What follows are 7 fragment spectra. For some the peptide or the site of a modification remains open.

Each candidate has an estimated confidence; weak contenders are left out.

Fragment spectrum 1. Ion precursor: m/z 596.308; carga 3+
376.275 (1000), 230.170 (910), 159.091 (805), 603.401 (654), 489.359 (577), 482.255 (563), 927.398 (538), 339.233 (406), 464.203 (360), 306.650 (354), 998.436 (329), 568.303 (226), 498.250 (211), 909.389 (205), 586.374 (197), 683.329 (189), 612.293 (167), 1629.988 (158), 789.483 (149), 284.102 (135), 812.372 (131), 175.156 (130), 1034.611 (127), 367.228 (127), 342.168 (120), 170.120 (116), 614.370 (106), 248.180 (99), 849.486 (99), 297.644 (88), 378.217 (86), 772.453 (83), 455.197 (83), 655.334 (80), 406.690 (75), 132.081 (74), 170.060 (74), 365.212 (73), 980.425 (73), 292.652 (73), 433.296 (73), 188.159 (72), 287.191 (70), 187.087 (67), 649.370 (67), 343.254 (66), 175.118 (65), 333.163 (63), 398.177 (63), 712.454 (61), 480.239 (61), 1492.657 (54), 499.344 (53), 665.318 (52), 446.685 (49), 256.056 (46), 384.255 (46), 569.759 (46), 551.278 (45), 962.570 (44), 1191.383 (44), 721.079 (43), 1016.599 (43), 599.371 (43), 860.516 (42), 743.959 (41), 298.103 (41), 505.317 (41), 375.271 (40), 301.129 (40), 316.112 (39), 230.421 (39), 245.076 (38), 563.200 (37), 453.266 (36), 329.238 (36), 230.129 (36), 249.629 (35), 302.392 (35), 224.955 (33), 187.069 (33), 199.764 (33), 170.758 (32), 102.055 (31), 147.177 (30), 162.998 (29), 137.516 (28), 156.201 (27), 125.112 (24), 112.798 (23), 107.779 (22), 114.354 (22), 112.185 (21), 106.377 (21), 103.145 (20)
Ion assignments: {"y1": 376.28, "tag ion": 230.17, "Imm-W": 159.09, "y3": 603.40, "y2": 489.36, "b6": 927.40, "b6²⁺": 464.20, "b3²⁺": 306.65, "b7": 998.44, "b2": 498.25, "b6-H2O": 909.39, "y3-NH3": 586.37, "b4": 683.33, "b3": 612.29, "y4": 789.48, "b5": 812.37, "b4²⁺": 342.17, "b3-H2O²⁺": 297.64, "y4-NH3": 772.45, "b6-H2O²⁺": 455.20, "a4": 655.33, "b5²⁺": 406.69, "b7-H2O": 980.43, "b4-H2O²⁺": 333.16, "b5-NH3²⁺": 398.18, "b2-H2O": 480.24, "b4-H2O": 665.32, "y5": 860.52, "int(AED-H2O)": 298.10, "int(WN)": 301.13, "int(AED)": 316.11, "int(ED)": 245.08, "b2²⁺": 249.63, "int(DA)": 187.07, "Imm-E": 102.06}
Best candidate: [TMT6plex]-H[Oxidation]DNAEDAWNLK[TMT6plex]
Posterior probability: 0.50
Other contenders: anything else, 0.50
Precursor neutral mass: 1785.902 Da

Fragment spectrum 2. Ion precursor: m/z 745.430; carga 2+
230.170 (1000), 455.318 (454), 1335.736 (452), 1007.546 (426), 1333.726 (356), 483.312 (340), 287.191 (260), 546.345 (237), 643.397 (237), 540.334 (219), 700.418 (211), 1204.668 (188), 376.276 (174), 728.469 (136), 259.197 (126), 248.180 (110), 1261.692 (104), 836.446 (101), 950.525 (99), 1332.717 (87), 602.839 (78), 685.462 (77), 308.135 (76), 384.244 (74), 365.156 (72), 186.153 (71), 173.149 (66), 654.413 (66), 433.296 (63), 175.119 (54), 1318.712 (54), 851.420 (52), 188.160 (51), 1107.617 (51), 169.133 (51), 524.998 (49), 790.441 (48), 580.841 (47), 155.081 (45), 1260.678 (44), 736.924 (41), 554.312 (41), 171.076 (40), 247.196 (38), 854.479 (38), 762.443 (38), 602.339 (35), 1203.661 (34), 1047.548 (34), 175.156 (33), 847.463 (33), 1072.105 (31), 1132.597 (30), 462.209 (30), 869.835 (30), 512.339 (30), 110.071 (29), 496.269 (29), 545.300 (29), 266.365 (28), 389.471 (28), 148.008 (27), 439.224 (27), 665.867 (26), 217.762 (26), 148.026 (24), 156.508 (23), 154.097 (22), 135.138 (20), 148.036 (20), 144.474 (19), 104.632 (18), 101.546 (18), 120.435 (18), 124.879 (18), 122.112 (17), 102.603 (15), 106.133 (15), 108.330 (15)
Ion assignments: {"tag ion": 230.17, "a3": 455.32, "y8": 1007.55, "b3": 483.31, "b1": 287.19, "y3": 546.35, "y4": 643.40, "b4": 540.33, "y5": 700.42, "y1": 376.28, "a1": 259.20, "y7": 950.53, "int(GP[Oxidation]H)": 308.14, "b2": 384.24, "int(GP[Oxidation]HG)": 365.16, "y2": 433.30, "b6": 790.44, "int(GP)": 155.08, "int(GP[Oxidation])": 171.08, "a6": 762.44, "y10²⁺": 602.34, "y10": 1203.66, "b7": 847.46, "a4": 512.34, "Imm-H": 110.07, "y9-NH3²⁺": 545.30}
Best candidate: [TMT6plex]-GPVGP[Oxidation]HGPP[Oxidation]GK[TMT6plex]
Posterior probability: 0.50
Other contenders: [TMT6plex]-GPVGPH[Oxidation]GPP[Oxidation]GK[TMT6plex], 0.25; anything else, 0.25
The fragments leave the site open.
Precursor neutral mass: 1488.845 Da

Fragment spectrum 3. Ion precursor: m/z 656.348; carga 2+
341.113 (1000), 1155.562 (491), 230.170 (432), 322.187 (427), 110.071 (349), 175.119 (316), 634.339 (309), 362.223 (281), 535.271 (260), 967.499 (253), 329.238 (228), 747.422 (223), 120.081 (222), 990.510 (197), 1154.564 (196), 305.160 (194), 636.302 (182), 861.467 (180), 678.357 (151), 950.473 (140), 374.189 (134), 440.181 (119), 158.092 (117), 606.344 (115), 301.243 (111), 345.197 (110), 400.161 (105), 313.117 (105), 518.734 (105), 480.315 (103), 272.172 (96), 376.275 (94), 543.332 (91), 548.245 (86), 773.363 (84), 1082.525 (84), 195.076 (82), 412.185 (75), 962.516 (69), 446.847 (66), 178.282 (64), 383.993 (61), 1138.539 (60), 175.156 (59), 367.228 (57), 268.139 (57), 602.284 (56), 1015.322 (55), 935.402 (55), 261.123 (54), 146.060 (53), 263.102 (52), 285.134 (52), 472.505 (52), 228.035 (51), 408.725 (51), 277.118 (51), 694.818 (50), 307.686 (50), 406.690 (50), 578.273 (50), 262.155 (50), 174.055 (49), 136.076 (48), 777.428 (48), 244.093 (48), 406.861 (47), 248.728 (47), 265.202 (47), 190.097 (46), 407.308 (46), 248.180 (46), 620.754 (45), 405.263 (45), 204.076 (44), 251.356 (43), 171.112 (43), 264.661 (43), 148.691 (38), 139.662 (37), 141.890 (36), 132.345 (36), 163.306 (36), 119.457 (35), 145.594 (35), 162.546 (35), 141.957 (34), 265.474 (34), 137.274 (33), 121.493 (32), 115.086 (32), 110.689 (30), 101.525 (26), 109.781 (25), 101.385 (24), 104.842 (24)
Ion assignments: {"tag ion": 230.17, "y2": 322.19, "y1": 175.12, "b3": 634.34, "b2": 535.27, "y7": 967.50, "b4": 747.42, "Imm-F": 120.08, "b6": 990.51, "y2-NH3": 305.16, "b5": 861.47, "y5": 678.36, "y7-NH3": 950.47, "y1-NH3": 158.09, "a3": 606.34, "b1": 345.20, "y4-NH3": 548.25, "a6": 962.52, "y6": 777.43}
Best candidate: [TMT6plex]-DW[Trp->Kynurenin]VLNEFR
Posterior probability: 0.90
Calculated mass: 1310.6822 Da
Explained intensity: 37%
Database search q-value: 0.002
Precursor neutral mass: 1310.681 Da

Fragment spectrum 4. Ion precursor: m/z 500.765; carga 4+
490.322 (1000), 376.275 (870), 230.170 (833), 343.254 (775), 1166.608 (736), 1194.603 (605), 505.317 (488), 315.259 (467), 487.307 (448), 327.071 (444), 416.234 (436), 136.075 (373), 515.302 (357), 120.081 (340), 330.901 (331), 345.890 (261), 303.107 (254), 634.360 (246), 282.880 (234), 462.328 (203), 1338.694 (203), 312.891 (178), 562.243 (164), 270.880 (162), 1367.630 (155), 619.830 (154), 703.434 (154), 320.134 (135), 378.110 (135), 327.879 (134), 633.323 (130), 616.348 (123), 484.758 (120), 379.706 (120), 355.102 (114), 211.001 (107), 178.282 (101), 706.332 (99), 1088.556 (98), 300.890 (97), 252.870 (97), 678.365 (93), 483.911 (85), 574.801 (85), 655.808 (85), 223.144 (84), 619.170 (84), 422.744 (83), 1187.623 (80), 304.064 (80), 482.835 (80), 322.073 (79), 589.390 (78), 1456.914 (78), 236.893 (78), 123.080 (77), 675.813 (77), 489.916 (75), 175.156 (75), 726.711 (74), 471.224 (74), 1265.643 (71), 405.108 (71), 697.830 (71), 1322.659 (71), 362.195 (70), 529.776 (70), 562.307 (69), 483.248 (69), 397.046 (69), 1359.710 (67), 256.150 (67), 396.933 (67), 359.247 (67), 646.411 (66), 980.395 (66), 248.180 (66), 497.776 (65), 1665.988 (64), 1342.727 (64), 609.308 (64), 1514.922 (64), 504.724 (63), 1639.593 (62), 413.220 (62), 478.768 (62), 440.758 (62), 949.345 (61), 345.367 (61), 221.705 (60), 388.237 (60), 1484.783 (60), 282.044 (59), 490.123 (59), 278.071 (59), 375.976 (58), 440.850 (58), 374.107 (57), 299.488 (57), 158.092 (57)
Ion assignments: {"b2": 490.32, "y1": 376.28, "tag ion": 230.17, "b1": 343.25, "a9": 1166.61, "b9": 1194.60, "y2": 505.32, "a1": 315.26, "y2-H2O": 487.31, "Imm-F": 120.08, "y3": 634.36, "a2": 462.33, "b5": 703.43, "y3-H2O": 616.35, "y11²⁺": 706.33, "b3": 589.39, "b10": 1265.64, "y1-NH3": 359.25, "b4": 646.41}
Best candidate: [TMT6plex]-IFVGGLNPEATEEK[TMT6plex] + a calcium ion in place of two protons (+37.947 Da) (site open)
Posterior probability: 0.90
Precursor neutral mass: 1999.031 Da

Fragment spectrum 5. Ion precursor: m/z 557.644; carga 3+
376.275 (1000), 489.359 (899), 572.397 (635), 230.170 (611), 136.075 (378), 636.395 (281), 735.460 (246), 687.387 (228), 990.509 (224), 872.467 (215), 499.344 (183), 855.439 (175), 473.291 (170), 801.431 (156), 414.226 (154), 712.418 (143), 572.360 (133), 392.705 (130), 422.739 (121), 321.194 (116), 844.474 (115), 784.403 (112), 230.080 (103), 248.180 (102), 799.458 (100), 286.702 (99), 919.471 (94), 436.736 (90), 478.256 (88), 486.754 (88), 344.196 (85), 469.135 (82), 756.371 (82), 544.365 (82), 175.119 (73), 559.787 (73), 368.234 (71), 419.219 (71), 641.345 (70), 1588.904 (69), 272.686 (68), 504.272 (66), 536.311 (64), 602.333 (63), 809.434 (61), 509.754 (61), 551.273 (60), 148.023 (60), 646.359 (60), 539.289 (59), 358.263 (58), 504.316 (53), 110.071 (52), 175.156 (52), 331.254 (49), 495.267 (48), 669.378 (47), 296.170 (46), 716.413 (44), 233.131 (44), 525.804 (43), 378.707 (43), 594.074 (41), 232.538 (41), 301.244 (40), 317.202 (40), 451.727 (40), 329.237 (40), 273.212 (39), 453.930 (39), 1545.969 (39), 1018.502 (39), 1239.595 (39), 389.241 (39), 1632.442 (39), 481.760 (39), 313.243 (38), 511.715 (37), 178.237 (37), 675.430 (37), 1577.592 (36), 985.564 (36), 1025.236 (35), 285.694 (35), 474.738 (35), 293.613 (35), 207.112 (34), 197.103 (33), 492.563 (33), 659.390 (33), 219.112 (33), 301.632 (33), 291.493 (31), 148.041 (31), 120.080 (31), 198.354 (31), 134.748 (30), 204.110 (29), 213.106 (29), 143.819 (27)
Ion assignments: {"y1": 376.28, "y2": 489.36, "y3-CH4SO": 572.40, "tag ion": 230.17, "Imm-Y": 136.08, "y3": 636.40, "y4-CH4SO": 735.46, "b4": 687.39, "b6": 872.47, "b6-NH3": 855.44, "b2": 473.29, "b5": 801.43, "b3": 572.36, "b5-NH3²⁺": 392.71, "a6": 844.47, "b5-NH3": 784.40, "y4": 799.46, "b6²⁺": 436.74, "b4²⁺": 344.20, "a3": 544.37, "p-CH4SO³⁺": 536.31, "b7-NH3²⁺": 509.75, "b1": 358.26, "b4-H2O": 669.38, "b7-NH3": 1018.50, "a4": 659.39}
Best candidate: [TMT6plex]-KDVDNAYM[Oxidation]IK[TMT6plex]
Posterior probability: 0.60
Other contenders: K[TMT6plex]DVDNAYM[Oxidation]IK[TMT6plex], 0.40
The fragments leave the site open.
Precursor neutral mass: 1669.910 Da

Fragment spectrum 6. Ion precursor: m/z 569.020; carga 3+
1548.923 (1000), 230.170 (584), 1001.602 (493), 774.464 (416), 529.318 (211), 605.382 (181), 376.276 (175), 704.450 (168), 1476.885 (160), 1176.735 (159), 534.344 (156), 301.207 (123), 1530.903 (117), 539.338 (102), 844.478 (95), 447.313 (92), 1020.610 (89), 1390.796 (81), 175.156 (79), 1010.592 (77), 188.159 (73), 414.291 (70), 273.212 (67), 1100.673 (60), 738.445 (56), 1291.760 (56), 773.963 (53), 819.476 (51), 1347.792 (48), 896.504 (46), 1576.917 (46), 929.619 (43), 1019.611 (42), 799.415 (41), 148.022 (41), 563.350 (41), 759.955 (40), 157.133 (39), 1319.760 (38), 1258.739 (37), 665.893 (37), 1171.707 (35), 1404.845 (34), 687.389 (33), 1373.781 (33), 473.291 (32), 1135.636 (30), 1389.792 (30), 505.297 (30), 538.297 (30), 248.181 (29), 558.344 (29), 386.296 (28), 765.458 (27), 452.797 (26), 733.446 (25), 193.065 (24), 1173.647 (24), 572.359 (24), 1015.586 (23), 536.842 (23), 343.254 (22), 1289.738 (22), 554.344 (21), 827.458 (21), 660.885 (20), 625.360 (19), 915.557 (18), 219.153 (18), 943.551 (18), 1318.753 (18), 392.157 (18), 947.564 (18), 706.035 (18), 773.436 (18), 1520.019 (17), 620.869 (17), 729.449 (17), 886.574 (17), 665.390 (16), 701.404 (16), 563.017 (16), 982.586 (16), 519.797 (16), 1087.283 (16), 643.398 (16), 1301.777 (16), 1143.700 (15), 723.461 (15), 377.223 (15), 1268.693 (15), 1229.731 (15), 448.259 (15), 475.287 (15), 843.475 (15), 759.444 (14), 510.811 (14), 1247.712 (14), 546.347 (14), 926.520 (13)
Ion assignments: {"tag ion": 230.17, "b5": 1001.60, "b3": 529.32, "y4": 605.38, "y1": 376.28, "y5": 704.45, "y7": 1176.74, "y3": 534.34, "b1": 301.21, "y2": 447.31, "b2": 414.29, "a1": 273.21, "b6": 1100.67, "y8": 1291.76, "y6": 819.48, "p-NH3³⁺": 563.35, "b8": 1258.74, "b7": 1171.71, "y9": 1404.85, "int(DK[TMT6plex]DV)": 687.39, "a2": 386.30, "int(K[TMT6plex]DV)": 572.36, "b8-H2O²⁺": 620.87, "b4": 886.57, "b9²⁺": 665.39, "int(LDK[TMT6plex]D)": 701.40, "p-H2O³⁺": 563.02, "int(K[TMT6plex]DVA)": 643.40}
Best candidate: [TMT6plex]-ALDK[TMT6plex]DVASAK[TMT6plex]
Posterior probability: 0.99
Calculated mass: 1704.0390 Da
Explained intensity: 44%
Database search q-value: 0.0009
Precursor neutral mass: 1704.038 Da

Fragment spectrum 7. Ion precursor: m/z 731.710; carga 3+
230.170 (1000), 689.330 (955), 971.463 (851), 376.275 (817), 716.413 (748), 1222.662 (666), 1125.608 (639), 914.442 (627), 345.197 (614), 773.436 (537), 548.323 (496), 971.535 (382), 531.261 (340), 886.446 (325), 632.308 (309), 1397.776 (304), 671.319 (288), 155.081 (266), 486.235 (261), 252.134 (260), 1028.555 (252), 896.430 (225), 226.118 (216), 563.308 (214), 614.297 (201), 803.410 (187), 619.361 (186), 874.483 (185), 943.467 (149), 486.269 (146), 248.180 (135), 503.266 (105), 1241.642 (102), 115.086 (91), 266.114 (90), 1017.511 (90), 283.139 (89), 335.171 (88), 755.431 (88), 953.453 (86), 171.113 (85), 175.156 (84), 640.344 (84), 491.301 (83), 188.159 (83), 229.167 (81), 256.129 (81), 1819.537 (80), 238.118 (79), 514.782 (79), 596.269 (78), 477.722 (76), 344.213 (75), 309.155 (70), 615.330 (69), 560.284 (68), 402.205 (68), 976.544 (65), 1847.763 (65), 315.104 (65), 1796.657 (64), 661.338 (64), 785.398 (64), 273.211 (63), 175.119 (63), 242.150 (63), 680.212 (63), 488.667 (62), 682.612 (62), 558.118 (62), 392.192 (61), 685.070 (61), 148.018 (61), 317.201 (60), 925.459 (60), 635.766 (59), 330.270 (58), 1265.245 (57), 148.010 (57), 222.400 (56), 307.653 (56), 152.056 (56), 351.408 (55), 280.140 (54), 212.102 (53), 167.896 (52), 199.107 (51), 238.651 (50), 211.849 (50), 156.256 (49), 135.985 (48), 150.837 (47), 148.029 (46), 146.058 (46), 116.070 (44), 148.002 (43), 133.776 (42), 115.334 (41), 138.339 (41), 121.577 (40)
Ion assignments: {"tag ion": 230.17, "b5": 689.33, "b8": 971.46, "y1": 376.28, "y5": 716.41, "y11": 1222.66, "y10": 1125.61, "b7": 914.44, "b1": 345.20, "y6": 773.44, "y3": 548.32, "y8": 971.54, "b3": 531.26, "a7": 886.45, "b4": 632.31, "b5-H2O": 671.32, "int(GP)": 155.08, "int(GPP)": 252.13, "y9": 1028.56, "b7-H2O": 896.43, "int(PQ)": 226.12, "y10²⁺": 563.31, "b4-H2O": 614.30, "y4": 619.36, "y7": 874.48, "a8": 943.47, "y8²⁺": 486.27, "a3": 503.27, "int(GPQ)": 283.14, "y6-H2O": 755.43, "b8-H2O": 953.45, "int(PT-CO)": 171.11, "y12²⁺": 640.34, "y2": 491.30, "int(TGP)": 256.13, "int(TGP-H2O)": 238.12, "y9²⁺": 514.78, "int(GPPG)": 309.16, "a5": 661.34, "a1": 317.20, "int(PT)": 199.11}
Best candidate: [TMT6plex]-N[Deamidated]GETGPQGPPGPTGPAGDK[TMT6plex]
Posterior probability: 0.95
Calculated mass: 2192.1115 Da
Explained intensity: 75%
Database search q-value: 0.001
Precursor neutral mass: 2192.108 Da

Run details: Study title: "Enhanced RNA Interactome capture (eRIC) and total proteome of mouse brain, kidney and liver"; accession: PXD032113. The sample comes from Mus musculus. The enzyme used for digestion was trypsin. What were the spectra measured on? Orbitrap Fusion Lumos.